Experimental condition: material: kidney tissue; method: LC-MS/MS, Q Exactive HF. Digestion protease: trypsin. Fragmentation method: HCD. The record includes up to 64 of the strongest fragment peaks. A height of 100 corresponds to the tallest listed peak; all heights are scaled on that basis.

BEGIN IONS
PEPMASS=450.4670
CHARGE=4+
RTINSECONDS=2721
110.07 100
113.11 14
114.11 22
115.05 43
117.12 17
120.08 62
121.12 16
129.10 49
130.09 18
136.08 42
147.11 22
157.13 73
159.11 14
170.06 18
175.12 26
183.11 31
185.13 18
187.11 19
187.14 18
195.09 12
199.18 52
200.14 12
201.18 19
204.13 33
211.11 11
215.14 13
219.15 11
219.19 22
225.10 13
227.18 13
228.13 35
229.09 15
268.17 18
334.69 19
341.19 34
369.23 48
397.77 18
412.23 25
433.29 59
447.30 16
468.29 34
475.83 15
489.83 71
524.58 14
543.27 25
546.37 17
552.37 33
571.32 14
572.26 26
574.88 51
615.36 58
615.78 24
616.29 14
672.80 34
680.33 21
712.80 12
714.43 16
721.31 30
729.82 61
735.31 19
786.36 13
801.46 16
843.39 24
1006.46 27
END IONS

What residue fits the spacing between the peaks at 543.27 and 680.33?
Gap: 137.06 | Match: histidine (H) | Residue mass: 137.06

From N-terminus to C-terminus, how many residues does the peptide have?
Number of residues: 15.

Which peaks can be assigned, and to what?
- 110.07: imm H
- 115.05: b1
- 129.10: y1-H2O
- 130.09: y1-NH3
- 136.08: imm Y
- 147.11: y1
- 187.11: y2-NH3
- 200.14: a2
- 204.13: y2
- 228.13: b2
- 341.19: y3
- 412.23: y4
- 524.58: y13(3+)
- 543.27: y5
- 572.26: y9(2+)
- 615.78: y10(2+)
- 672.80: y11(2+)
- 680.33: y6
- 786.36: y13(2+)
- 843.39: y7
- 1006.46: y8

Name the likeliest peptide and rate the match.
(+43.01)-ALLNNSHYYHMAHGK (99%)

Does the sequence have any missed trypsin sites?
There are none.